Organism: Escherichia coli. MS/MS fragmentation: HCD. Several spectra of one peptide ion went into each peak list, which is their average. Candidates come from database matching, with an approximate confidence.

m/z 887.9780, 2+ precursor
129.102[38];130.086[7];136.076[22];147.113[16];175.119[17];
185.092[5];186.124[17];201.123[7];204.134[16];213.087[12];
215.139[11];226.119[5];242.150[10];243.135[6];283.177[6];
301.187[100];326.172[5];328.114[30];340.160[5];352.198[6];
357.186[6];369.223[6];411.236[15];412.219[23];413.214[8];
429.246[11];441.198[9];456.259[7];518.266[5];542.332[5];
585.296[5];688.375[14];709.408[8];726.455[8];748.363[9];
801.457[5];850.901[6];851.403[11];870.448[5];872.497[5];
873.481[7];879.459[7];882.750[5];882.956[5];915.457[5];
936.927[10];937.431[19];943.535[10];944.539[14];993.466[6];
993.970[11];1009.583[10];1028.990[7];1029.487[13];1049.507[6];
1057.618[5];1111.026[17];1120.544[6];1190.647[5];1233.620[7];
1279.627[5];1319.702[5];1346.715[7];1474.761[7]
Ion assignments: 147.113 [y1+ +K], 204.134 [y2+ +G], 301.187 [y3+ +P], 429.246 [y4+ +Q], 542.332 [y5+ +I], 726.455 [y7+ +AL], 1190.647 [y10+ +YW[Oxidation]V], 1319.702 [y11+ +E], 186.124 [b2+ +GK], 357.186 [b4+ +GN], 456.259 [b5+ +V], 585.296 [b6+ +E], 748.363 [b7+ +Y], 1049.507 [b9+ +W[Oxidation]V], 1120.544 [b10+ +A], 1233.620 [b11+ +L], 1346.715 [b12+ +I], 1474.761 [b13+ +Q], 129.102 [y1-H2O+], 130.086 [y1-NH3+], 283.177 [y3-H2O+], 411.236 [y4-H2O+], 412.219 [y4-NH3+], 226.119 [b3-NH3+], 340.160 [b4-NH3+], 879.459 [p-NH3++], 242.150 [int. IQ], 136.076 [imm(Y)]
Match: GKGNVEYW[Oxidation]VALIQPGK (0.99)
Modified residues: oxidation on W8
Intensity explained: 54%
Cleavages seen: 12 of 15
Protein's organism: Escherichia coli
Order not shown by the fragments: G1-K2, G3-N4, W8-V9